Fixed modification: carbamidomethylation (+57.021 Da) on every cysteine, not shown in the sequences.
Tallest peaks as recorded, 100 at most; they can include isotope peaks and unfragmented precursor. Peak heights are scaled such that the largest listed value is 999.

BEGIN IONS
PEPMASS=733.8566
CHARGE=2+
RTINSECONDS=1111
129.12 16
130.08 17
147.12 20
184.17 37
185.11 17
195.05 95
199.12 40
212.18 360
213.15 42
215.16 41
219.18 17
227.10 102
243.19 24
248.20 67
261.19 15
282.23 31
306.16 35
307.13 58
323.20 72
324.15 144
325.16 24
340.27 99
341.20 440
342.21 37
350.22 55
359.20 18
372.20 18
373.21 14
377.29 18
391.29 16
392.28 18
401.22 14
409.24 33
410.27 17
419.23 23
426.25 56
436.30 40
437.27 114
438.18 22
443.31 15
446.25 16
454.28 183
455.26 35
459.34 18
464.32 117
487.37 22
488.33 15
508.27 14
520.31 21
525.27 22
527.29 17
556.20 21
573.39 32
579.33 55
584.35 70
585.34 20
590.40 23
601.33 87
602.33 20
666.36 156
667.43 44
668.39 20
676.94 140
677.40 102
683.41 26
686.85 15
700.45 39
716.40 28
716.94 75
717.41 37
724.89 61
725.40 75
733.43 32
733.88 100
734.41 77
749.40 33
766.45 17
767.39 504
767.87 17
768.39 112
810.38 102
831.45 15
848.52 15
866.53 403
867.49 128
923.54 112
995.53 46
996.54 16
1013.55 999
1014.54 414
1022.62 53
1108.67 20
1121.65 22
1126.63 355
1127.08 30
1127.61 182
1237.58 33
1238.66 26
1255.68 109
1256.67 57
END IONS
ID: NPEIFVTSDSETK
Probability: 99%
Competing matches: none found
Calculated monoisotopic mass: 1465.6937 Da
Precursor mass error: +3.4 ppm
Matched intensity: 71%
Protein: Uncharacterized protein (Nmar_0999, A9A3G3)
Residues: 110-122
Protein's organism: Nitrosopumilus maritimus
Order not fixed by the main ion series: T12-K13
Peak annotations:
184.17: a2
195.05: b2-NH3
212.18: b2
248.20: y2
323.20: b3-H2O
324.15: b3-NH3
341.20: b3
377.29: y3
426.25: a4
436.30: b4-H2O
437.27: b4-NH3
438.18: b4-NH3 iso1
454.28: b4
455.26: b4 iso1
464.32: y4
573.39: a5
579.33: y5
584.35: b5-NH3
585.34: b5-NH3 iso1
601.33: b5
602.33: b5 iso1
666.36: y6
667.43: y6 iso1
676.94: y12 2+
683.41: b6-NH3
700.45: b6
724.89: parent-H2O 2+
749.40: y7-H2O
767.39: y7
866.53: y8
867.49: y8 iso1
995.53: y9-H2O
1013.55: y9
1014.54: y9 iso1
1108.67: y10-H2O
1126.63: y10
1237.58: y11-H2O
1255.68: y11
1256.67: y11 iso1

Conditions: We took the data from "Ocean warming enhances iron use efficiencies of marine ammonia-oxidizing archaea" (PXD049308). The biological material was derived from Nitrosopumilus maritimus SCM1. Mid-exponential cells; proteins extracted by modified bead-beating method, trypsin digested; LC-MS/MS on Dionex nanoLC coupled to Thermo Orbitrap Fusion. Sample conditions: strain: SCM1; material: whole cells; medium: trace metal clean medium with 1 mM ammonia. Protease for the digest: trypsin. Instrument: Orbitrap Fusion. The fragment scans are low resolution (about ±0.5 m/z).